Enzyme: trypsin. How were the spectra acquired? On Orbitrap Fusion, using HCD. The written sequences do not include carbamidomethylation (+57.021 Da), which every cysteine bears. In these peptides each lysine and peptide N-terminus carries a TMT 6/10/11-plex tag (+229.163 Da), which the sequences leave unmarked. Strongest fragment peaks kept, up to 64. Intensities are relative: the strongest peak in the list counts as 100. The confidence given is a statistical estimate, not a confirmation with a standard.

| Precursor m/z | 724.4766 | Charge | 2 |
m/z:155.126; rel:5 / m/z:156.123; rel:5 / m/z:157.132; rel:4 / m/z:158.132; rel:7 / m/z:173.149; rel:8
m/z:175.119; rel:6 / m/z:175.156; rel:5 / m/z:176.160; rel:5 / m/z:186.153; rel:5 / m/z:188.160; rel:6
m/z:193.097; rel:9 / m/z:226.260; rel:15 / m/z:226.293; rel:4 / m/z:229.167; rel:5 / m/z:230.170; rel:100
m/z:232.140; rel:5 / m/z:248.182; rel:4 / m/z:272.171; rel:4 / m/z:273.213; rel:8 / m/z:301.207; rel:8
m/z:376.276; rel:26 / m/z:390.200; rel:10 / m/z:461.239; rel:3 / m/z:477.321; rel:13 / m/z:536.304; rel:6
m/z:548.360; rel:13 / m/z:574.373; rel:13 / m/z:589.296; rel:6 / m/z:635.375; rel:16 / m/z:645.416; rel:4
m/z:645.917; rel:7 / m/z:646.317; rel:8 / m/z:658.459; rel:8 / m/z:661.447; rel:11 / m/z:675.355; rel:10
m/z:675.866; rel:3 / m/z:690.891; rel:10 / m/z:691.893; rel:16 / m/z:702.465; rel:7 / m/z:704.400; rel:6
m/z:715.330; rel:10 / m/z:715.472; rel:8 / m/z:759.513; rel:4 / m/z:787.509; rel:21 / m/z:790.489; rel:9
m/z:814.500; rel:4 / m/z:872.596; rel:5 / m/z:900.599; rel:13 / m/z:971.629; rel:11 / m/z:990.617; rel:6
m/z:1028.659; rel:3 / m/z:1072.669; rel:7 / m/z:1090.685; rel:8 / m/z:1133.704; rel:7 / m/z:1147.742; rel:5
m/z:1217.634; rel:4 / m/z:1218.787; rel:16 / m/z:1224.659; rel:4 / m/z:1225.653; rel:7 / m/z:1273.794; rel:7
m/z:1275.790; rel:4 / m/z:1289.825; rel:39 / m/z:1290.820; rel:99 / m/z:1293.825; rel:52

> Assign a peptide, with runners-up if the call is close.
AKELATK [99%]

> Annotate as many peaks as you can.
{"230.170": "cleaved tag", "273.213": "a1", "301.207": "b1", "376.276": "y1", "477.321": "y2", "548.360": "y3", "574.373": "y6++", "658.459": "b2", "661.447": "y4", "715.472": "p-H2O++", "759.513": "a3", "787.509": "b3", "790.489": "y5", "872.596": "a4", "900.599": "b4", "971.629": "b5", "1072.669": "b6", "1147.742": "y6"}